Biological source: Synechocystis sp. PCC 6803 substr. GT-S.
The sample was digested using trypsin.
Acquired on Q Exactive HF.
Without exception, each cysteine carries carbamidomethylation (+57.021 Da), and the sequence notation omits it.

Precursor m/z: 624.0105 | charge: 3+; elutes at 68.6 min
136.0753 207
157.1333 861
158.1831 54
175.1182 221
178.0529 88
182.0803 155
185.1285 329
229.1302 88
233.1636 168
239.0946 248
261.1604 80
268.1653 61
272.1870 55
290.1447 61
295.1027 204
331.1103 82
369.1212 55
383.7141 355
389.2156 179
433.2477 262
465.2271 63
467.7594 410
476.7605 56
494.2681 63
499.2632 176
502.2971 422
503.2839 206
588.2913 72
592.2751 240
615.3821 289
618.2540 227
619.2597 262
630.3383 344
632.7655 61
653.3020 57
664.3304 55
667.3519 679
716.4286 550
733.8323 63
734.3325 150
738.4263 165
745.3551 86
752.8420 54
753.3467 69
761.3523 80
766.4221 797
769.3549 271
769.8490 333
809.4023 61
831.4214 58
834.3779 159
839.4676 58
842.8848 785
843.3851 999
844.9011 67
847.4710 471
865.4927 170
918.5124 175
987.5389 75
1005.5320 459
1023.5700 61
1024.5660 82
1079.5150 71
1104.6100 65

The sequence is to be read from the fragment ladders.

The precursor has m/z 624.0105 and charge 3+, which gives a neutral mass of 1869.010 Da.

The y ladder begins at 19.018 (water plus a proton) and is read from the C-terminus:
y1 175.1182: +156.1004 = R
y2 290.1447: +115.0265 = D
y3 389.2156: +99.0709 = V
y4 502.2971: +113.0815 = L/I
y5 615.3821: +113.0850 = L/I
y6 716.4286: +101.0465 = T
y7 847.4710: +131.0424 = M
y8 918.5124: +71.0414 = A
y9 1005.5320: +87.0196 = S
y10 1104.6100: +99.0780 = V
Step from the last y ion to MH+: 765.41 = an unread stretch

b ladder (N-terminus first), start = proton (1.007):
b ion 499.2632: +498.2559 = an unread stretch
b ion 667.3519: +168.0887 = possibly A + P (order not shown)
b ion 766.4221: +99.0702 = V
b ion 865.4927: +99.0706 = V
b ion 1023.5700: +158.0773 = possibly A + S, or G + T (order not shown)

What the steps support is (498.2559 Da)(168.0887 Da)VVSAMTLLVDR; they leave the rest open. Leu and Ile weigh the same, so both are written L.

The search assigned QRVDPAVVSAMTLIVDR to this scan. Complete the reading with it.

- QRVD: calculated 498.255, observed 498.2559
- PA: calculated 168.090, observed 168.0887
The whole peptide comes to 1869.014 Da, against 1869.010 measured.

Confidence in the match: very strong, 99%
Identified fragments: 175.1182: y1 | 268.1653: internal PAV | 290.1447: y2 | 383.7141: b7^2 | 389.2156: y3 | 433.2477: b8^2 | 467.7594: b9-H2O^2 | 476.7605: b9^2 | 494.2681: y9-H2O^2 | 499.2632: b4 | 502.2971: y4 | 503.2839: b10-H2O^2 | 615.3821: y5 | 667.3519: b6 | 716.4286: y6 | 738.4263: a7 | 766.4221: b7 | 847.4710: y7 | 865.4927: b8 | 918.5124: y8 | 987.5389: y9-H2O | 1005.5320: y9 | 1023.5700: b10 | 1104.6100: y10